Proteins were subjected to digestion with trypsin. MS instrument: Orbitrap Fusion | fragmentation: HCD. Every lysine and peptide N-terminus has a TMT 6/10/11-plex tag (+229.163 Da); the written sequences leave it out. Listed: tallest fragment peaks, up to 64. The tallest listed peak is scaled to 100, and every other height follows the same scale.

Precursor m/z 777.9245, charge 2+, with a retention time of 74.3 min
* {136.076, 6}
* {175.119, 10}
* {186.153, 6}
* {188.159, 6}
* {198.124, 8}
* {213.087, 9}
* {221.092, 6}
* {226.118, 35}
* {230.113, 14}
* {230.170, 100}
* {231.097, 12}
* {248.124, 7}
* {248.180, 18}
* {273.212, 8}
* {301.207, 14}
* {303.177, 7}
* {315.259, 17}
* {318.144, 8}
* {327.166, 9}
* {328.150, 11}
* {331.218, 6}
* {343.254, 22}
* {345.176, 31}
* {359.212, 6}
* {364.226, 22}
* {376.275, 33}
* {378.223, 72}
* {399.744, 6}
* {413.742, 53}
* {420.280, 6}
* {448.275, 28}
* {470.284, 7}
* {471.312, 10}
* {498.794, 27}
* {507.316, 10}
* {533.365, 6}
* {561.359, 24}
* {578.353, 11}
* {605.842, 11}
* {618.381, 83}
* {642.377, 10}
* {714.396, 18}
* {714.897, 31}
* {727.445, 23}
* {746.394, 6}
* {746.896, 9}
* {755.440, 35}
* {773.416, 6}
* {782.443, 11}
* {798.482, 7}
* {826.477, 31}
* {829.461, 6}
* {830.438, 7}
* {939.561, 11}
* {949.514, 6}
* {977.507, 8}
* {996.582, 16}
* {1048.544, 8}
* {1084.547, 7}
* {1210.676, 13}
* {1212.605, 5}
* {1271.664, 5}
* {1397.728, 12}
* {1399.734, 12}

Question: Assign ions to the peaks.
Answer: 376.275 -> y1 +K, 507.316 -> y2 +M, 578.353 -> y3 +A, 782.443 -> y5 +GF, 1084.547 -> y8 +GNM, 1212.605 -> y9 +Q, 343.254 -> b1 +I, 471.312 -> b2 +Q, 642.377 -> b4 +GN, 773.416 -> b5 +M, 830.438 -> b6 +G, 977.507 -> b7 +F, 1048.544 -> b8 +A, 315.259 -> a1, 949.514 -> a7, 230.170 -> whole tag

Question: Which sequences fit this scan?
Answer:
* IQGNMGFAMK [0.90]

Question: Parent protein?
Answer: Sterol carrier protein 2 (ScpX, Q9VJ43), residues 516 to 525.

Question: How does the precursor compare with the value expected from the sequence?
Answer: Calculated m/z 777.9305 implies an error of -7.7 ppm.

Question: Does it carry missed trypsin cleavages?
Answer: It has none.